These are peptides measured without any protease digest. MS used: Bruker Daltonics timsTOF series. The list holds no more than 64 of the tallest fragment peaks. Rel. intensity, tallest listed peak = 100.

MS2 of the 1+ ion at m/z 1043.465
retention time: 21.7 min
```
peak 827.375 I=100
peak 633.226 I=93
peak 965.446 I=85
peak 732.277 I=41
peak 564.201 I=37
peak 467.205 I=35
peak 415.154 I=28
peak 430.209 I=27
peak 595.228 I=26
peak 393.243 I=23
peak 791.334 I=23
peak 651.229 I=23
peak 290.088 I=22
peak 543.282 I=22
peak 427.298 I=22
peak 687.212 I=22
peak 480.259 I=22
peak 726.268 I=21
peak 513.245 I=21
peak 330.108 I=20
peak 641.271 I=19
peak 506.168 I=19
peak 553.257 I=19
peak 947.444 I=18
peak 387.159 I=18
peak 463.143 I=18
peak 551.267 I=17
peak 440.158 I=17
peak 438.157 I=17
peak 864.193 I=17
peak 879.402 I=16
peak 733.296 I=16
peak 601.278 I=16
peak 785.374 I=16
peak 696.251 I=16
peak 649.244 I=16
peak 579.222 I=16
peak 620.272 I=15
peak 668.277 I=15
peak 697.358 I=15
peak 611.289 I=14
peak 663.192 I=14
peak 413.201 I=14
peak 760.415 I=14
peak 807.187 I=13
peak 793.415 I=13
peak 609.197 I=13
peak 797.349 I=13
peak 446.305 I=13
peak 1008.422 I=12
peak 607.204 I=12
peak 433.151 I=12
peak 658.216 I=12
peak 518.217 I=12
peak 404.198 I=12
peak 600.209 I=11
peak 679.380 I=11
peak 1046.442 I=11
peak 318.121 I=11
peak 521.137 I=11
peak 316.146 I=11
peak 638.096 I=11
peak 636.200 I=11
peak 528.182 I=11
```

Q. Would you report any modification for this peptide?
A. No modification to report.

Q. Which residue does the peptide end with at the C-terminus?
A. Phenylalanine, written F.

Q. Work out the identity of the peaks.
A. 393.243 y3 +VKF, 480.259 y4 +S, 827.375 y7 +MDT, 463.143 b4, 564.201 b5 +T, 651.229 b6 +S, 633.226 b6-H2O, 732.277 b7-H2O

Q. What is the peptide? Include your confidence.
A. SEMDTSVKF
How sure: very strong

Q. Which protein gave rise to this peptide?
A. Integrin alpha-V (ITGAV, P06756), residues 735 to 743.

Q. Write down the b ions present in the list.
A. b4, b5 and b6.